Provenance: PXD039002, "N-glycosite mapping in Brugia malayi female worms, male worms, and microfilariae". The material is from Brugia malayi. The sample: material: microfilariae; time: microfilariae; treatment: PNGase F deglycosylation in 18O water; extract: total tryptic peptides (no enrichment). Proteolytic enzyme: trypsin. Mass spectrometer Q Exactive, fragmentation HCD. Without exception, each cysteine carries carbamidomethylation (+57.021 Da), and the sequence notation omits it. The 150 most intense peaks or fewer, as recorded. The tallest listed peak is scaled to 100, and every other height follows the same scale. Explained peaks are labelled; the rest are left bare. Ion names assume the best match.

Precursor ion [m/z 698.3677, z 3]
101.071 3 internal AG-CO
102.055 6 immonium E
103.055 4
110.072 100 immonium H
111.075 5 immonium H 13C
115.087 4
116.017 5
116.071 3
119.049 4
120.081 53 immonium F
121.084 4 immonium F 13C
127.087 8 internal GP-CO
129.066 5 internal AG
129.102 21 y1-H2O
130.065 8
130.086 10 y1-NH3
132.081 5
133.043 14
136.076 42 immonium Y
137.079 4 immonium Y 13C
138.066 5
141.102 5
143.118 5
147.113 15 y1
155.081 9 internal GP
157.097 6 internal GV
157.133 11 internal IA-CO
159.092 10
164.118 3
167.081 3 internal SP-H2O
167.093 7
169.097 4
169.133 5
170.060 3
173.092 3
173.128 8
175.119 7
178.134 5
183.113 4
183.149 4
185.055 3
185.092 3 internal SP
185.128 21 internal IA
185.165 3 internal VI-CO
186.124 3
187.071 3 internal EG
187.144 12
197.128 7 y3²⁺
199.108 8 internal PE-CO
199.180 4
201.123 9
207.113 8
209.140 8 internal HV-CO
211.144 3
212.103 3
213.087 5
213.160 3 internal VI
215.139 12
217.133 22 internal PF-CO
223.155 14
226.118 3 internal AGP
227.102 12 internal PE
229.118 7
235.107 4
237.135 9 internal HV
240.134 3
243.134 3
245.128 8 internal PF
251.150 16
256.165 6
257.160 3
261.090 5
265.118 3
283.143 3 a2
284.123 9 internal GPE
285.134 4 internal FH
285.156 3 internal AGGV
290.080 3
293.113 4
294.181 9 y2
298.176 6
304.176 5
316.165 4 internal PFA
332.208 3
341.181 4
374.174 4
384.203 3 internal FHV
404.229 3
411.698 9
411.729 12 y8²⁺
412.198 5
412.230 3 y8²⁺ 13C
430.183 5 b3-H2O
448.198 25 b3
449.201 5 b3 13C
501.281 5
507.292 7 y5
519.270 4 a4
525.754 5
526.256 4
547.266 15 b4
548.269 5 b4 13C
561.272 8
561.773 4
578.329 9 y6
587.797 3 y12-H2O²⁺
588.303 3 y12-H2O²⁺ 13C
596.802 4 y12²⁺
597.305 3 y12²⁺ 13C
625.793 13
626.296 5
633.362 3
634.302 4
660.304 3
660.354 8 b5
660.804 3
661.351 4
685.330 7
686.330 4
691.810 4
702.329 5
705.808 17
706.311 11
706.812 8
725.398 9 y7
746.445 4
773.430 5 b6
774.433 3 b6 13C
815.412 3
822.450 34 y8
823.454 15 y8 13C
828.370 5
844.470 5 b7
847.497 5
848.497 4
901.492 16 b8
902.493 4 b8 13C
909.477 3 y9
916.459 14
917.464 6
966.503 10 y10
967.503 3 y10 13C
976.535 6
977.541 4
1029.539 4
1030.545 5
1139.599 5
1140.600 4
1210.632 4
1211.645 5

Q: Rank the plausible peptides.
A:
  YFHVIIAGPEGSPFAGGVFK [high, 99%]

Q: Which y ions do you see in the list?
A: y1, y2, y3, y5, y6, y7, y8, y9, y10 and y12.